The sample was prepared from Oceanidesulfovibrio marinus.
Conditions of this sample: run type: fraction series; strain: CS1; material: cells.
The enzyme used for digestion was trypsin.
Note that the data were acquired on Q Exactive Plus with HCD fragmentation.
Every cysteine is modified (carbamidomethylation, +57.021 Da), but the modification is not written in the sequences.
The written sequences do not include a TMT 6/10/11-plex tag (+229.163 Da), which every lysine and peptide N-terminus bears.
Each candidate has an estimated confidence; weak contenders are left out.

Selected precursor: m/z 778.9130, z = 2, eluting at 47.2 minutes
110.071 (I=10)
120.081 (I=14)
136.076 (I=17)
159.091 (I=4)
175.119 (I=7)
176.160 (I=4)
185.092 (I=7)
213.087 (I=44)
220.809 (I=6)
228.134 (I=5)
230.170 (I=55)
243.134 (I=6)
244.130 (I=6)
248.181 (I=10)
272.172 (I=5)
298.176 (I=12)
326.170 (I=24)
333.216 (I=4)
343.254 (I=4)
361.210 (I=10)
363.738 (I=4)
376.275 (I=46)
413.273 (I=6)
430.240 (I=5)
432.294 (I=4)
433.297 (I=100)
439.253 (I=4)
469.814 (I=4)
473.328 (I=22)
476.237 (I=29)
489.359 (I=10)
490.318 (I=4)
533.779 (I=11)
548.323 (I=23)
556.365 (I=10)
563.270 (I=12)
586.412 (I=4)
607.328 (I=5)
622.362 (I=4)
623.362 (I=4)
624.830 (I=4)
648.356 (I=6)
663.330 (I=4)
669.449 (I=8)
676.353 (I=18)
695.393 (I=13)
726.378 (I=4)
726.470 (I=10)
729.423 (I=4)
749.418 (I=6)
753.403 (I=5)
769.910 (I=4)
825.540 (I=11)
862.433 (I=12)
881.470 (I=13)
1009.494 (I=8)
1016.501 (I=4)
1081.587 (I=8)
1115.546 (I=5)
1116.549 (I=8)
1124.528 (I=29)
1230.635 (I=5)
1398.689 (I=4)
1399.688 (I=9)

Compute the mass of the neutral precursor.
1555.811 Da. Working: subtract the proton mass 1.00728 from the m/z, then multiply by 2.

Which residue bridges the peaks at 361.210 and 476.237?
A gap of 115.027 fits aspartate (D), residue mass 115.027.

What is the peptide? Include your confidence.
MDSIWFDGK (prob. 0.99)

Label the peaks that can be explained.
120.081 = imm. F; 159.091 = imm. W; 230.170 = cleaved tag; 333.216 = a1; 361.210 = b1; 376.275 = y1; 433.297 = y2; 476.237 = b2; 548.323 = y3; 563.270 = b3; 648.356 = a4; 676.353 = b4; 695.393 = y4; 769.910 = precursor-18^2; 862.433 = b5; 881.470 = y5; 1009.494 = b6; 1081.587 = y7; 1124.528 = b7

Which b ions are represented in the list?
b1, b2, b3, b4, b5, b6 and b7.

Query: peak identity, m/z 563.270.
At m/z 563.270: b3, corresponding to the first 3 residues (MDS), charge 1+.